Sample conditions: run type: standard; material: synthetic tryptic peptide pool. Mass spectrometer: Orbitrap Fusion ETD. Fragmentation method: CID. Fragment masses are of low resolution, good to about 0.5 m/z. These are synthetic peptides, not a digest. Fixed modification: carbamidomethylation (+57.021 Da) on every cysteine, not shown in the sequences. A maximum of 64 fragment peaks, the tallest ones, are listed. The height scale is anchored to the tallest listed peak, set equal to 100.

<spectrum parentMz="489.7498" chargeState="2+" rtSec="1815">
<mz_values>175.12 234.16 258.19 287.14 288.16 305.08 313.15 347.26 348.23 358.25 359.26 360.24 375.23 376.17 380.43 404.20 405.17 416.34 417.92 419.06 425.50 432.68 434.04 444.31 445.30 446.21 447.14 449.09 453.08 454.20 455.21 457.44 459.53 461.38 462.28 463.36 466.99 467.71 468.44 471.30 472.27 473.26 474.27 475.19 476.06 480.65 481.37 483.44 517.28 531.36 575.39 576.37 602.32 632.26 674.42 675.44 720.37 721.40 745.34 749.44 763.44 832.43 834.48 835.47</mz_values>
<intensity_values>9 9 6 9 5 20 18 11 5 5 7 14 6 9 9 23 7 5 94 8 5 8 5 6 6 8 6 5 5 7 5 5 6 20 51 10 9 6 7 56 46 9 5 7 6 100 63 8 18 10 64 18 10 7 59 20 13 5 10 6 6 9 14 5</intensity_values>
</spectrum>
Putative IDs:
#1 GSCVLDLSK (99%)
Formula: C40H71N11O15S
Precursor mass error: -0.1 ppm
Cleavages seen: 8 of 8
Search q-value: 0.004
Termini: one end was not made by the enzyme
What each peak is: y2 = 234.16 | b3-H2O = 287.14 | b3 = 305.08 | y3 = 347.26 | a4 = 376.17 | b4 = 404.20 | b4 isotope = 405.17 | y7++ = 417.92 | y4-H2O = 444.31 | y8++ = 461.38 | y4 = 462.28 | y4 isotope = 463.36 | p-H2O++ = 480.65 | b5 = 517.28 | y5 = 575.39 | y5 isotope = 576.37 | b6 = 632.26 | y6 = 674.42 | y6 isotope = 675.44 | b7 = 745.34 | b8 = 832.43 | y7 = 834.48 | y7 isotope = 835.47